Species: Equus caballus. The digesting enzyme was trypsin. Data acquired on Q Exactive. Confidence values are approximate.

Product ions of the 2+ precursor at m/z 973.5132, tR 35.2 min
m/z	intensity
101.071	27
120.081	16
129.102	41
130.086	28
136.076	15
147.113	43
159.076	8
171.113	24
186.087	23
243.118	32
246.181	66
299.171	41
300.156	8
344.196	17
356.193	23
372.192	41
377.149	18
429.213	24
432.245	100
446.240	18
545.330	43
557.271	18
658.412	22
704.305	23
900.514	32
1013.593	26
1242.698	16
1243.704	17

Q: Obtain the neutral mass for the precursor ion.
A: First m/z − 1.00728, then × 2: 1945.012 Da.

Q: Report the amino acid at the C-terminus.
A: K = lysine.

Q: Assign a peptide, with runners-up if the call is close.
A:
- [Gln->pyro-Glu]-QFLGQM[Oxidation]TQLNQLLGEVK (90%)

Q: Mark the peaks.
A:
101.071: Q immonium
120.081: F immonium
129.102: y1-H2O
130.086: y1-NH3
147.113: y1
171.113: internal LG
186.087: internal GQ
246.181: y2
299.171: internal LGQ
300.156: internal LGE
344.196: a3
356.193: internal QLN
372.192: b3
377.149: internal QM[Oxidation]T
429.213: b4
432.245: y4
446.240: internal FLGQ
545.330: y5
557.271: b5
658.412: y6
704.305: b6
900.514: y8
1013.593: y9
1242.698: y11
1243.704: y11 13C

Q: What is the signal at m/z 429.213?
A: You are looking at b4 at m/z 429.213, which corresponds to the first 4 residues (QFLG), charge 1+.

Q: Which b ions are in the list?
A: b3, b4, b5 and b6.